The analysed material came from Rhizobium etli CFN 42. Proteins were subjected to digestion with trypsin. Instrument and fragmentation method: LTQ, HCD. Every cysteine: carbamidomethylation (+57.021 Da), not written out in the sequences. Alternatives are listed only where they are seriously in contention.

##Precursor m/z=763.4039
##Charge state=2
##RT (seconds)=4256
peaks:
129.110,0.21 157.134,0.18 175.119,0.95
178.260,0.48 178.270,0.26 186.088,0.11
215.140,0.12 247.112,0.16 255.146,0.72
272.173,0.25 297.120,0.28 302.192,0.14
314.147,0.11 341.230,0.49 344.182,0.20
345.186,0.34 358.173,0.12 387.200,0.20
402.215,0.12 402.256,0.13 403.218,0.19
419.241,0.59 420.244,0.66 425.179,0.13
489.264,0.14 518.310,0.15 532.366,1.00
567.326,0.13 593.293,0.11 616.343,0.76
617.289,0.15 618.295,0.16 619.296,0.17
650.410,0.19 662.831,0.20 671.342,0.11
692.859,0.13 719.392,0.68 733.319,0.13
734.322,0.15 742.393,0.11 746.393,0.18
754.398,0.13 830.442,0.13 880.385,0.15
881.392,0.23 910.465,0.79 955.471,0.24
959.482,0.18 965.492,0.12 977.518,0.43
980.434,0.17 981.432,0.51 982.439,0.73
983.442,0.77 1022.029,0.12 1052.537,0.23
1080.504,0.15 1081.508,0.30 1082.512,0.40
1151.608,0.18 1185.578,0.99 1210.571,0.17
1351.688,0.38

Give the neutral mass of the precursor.
The expression (m/z − 1.00728) × 2 evaluates to 1524.793 Da.

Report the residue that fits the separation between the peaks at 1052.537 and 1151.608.
With a residue mass of 99.068, valine (V) matches the gap of 99.071.

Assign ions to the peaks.
175.119 y1, 616.343 y6, 830.442 y8, 959.482 y9, 1185.578 y11, 593.293 y11^2, 671.342 y12^2, 341.230 b3, 567.326 b5, 910.465 b8, 1052.537 b10, 1151.608 b11, 1351.688 b13, 358.173 y3-NH3, 662.831 y12-NH3^2, 157.134 a2, 754.398 prec-H2O^2

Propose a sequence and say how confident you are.
AIRPEEVDAAVAER
Confidence: 99%
Lower-ranked matches: -

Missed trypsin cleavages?
No.

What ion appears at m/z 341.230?
That peak, m/z 341.230, is b3: the first 3 residues (AIR), charge 1+.

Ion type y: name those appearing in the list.
y1, y6, y8, y9, y11 and y12.